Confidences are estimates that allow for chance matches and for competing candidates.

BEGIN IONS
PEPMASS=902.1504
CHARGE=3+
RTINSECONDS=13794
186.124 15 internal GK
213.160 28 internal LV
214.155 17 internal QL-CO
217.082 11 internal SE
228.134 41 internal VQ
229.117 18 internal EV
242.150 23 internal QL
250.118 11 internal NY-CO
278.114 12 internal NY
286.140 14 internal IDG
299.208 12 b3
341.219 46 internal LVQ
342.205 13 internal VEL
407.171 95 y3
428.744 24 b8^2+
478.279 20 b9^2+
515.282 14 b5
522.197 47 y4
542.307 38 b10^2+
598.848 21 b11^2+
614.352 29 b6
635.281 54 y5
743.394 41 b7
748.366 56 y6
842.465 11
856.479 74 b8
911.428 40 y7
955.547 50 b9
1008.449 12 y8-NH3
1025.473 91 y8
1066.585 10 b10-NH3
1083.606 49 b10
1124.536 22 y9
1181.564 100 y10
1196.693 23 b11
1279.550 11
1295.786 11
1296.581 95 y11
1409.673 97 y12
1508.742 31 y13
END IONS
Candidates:
1) LGKSEVELVQLVIDGVNYLIDCER - confident, 99%
Molecular formula: C119H198N30O39S
Bond coverage: 18 of 23
Protein match: Creatine kinase U-type, mitochondrial (CKMT1B, A0ABI8ACG5)
Observed mass: 2703.429 Da
Residues whose order the peaks leave open: L1-K3, S4-E5, C22-R24

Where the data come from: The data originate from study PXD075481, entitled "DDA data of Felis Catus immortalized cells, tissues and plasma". The sample comes from Felis catus. Experimental condition: material: brain tissue; health: healthy. The digest was prepared with trypsin. Spectra from Q Exactive HF, fragmentation method HCD.